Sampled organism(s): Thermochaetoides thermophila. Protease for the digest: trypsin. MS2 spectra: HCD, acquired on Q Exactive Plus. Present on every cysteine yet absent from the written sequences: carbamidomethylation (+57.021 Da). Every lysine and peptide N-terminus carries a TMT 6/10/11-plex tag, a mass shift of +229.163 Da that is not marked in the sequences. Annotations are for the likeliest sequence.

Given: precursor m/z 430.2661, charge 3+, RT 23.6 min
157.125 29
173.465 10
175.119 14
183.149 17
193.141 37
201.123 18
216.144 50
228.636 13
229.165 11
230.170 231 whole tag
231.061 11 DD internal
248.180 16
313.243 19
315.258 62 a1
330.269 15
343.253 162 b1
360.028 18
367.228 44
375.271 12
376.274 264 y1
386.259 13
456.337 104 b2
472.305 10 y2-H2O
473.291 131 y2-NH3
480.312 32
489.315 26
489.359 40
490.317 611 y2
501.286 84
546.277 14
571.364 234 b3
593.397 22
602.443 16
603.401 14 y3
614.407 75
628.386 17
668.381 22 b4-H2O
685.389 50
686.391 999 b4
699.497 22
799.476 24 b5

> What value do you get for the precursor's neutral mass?
M = (m/z − 1.00728) × 3 = 1287.776 Da.

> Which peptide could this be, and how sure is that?
ILDDINK
Estimated confidence: near certain, 99%